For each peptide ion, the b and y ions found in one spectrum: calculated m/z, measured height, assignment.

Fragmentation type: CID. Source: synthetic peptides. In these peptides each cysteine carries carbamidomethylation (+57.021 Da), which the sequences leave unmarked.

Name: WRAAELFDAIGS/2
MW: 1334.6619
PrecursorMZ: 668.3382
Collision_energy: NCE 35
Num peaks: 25
276.1554 3 y3
343.1877 3 b2
347.1925 2 y4
364.1979 1 b6^2+
414.2248 1 b3
462.2195 4 y5
485.2619 5 b4
495.2456 6 b8^2+
530.7642 60 b9^2+
575.2986 1 y11^2+
587.3062 100 b10^2+
609.2878 6 y6
614.3045 9 b5
615.8170 48 b11^2+
722.3719 3 y7
727.3886 12 b6
851.4146 2 y8
874.4570 21 b7
922.4517 1 y9
989.4839 12 b8
993.4888 2 y10
1060.5210 56 b9
1149.5898 1 y11
1173.6051 15 b10
1230.6266 1 b11

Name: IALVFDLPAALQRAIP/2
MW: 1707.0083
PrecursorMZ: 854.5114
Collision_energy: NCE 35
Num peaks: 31
298.2125 1 b3
300.1918 1 y3
397.2809 1 b4
420.2585 1 y8^2+
456.2929 1 y4
525.3269 1 y10^2+
544.3494 1 b5
584.3515 1 y5
656.3746 1 y12^2+
659.3763 2 b6
697.4355 1 y6
704.9192 5 b13^2+
740.4377 65 b14^2+
768.4727 1 y7
772.4603 3 b7
796.9798 100 b15^2+
839.5098 1 y8
869.5131 1 b8
936.5625 4 y9
940.5502 1 b9
1011.5873 1 b10
1049.6466 1 y10
1124.6714 1 b11
1164.6736 1 y11
1252.7300 1 b12
1311.7419 1 y12
1408.8311 1 b13
1410.8103 1 y13
1479.8682 1 b14
1523.8944 1 y14
1592.9523 1 b15

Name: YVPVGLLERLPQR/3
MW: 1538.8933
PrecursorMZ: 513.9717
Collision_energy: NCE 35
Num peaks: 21
175.1190 1 y1
200.6188 1 y3^2+
257.1608 1 y4^2+
263.1390 11 b2
303.1775 1 y2
335.2114 1 y5^2+
360.1918 1 b3
399.7327 1 y6^2+
400.2303 1 y3
456.2747 1 y7^2+
459.2602 1 b4
541.3275 1 y9^2+
570.8424 1 b10^2+
590.8617 1 y10^2+
629.3657 1 b6
639.3881 100 y11^2+
669.4155 1 y5
688.9222 1 y12^2+
742.4498 1 b7
871.4924 1 b8
1027.5935 1 b9

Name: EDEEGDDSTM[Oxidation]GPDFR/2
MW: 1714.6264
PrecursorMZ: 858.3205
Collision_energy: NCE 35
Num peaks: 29
322.1874 32 y2
374.1194 2 b3
420.1895 1 y7^2+
437.2143 5 y3
503.1620 8 b4
521.2189 2 y9^2+
534.2671 25 y4
560.1835 3 b5
591.2885 100 y5
607.2432 4 y11^2+
671.7644 17 y12^2+
675.2104 12 b6
736.2857 22 y13^2+
738.3239 44 y6
790.2374 14 b7
793.7992 7 y14^2+
839.3716 43 y7
877.2693 4 b8
926.4036 39 y8
978.3171 10 b9
1041.4305 26 y9
1125.3524 16 b10
1156.4575 8 y10
1182.3739 6 b11
1213.4790 35 y11
1279.4266 1 b12
1342.5216 11 y12
1394.4536 19 b13
1541.5221 1 b14

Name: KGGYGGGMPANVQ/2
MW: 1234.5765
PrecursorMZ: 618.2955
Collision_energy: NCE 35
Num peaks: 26
186.1237 1 b2
243.1452 1 b3
246.1448 11 y2
360.1878 3 y3
403.1867 1 b9^2+
406.2085 3 b4
431.2249 2 y4
438.7053 1 b10^2+
463.2299 2 b5
495.7267 9 b11^2+
520.2514 2 b6
528.2776 97 y5
545.2609 94 b12^2+
577.2729 4 b7
659.3181 3 y6
708.3134 100 b8
716.3396 1 y7
773.3610 2 y8
805.3661 2 b9
830.3825 3 y9
876.4033 12 b10
990.4462 32 b11
993.4459 1 y10
1050.4673 1 y11
1089.5146 91 b12
1107.4888 1 y12

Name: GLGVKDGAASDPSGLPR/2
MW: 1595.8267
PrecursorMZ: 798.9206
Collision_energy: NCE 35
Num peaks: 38
228.1343 1 b3
272.1717 2 y2
327.2027 4 b4
385.2138 1 b9^2+
385.2558 1 y3
442.2773 3 y4
450.2327 1 y9^2+
455.2976 1 b5
514.2620 1 y11^2+
529.3093 10 y5
570.3246 9 b6
578.2856 1 b13^2+
626.3621 100 y6
627.3461 27 b7
635.8229 8 y13^2+
663.3384 1 b15^2+
685.3572 3 y14^2+
698.3832 6 b8
711.8648 1 b16^2+
713.8679 10 y15^2+
741.3890 5 y7
769.4203 7 b9
770.4099 7 y16^2+
828.4210 8 y8
856.4523 3 b10
899.4581 12 y9
970.4952 3 y10
971.4792 66 b11
1027.5167 20 y11
1068.5320 1 b12
1142.5437 20 y12
1155.5641 1 b13
1212.5854 1 b14
1270.6385 8 y13
1325.6696 3 b15
1369.7070 1 y14
1422.7223 1 b16
1426.7285 1 y15

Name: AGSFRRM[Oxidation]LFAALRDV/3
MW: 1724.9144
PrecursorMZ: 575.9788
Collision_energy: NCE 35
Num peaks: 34
195.1108 1 y3^2+
216.0979 4 b3
233.1132 12 y2
251.6528 4 y4^2+
260.1373 2 b5^2+
287.1714 3 y5^2+
322.6899 5 y6^2+
338.1879 41 b6^2+
363.1663 4 b4
389.2143 8 y3
396.2242 11 y7^2+
411.7056 35 b7^2+
452.7662 4 y8^2+
468.2476 23 b8^2+
502.2984 52 y4
519.2674 72 b5
526.2839 51 y9^2+
541.7819 20 b9^2+
604.3344 26 y10^2+
612.8190 35 b11^2+
644.3726 100 y6
669.3610 45 b12^2+
675.3685 14 b6
682.3850 3 y11^2+
747.4116 20 b13^2+
755.9192 12 y12^2+
791.4410 77 y7
799.4352 3 y13^2+
804.9250 40 b14^2+
822.4039 3 b7
827.9459 2 y14^2+
904.5251 31 y8
935.4880 2 b8
1051.5604 8 y9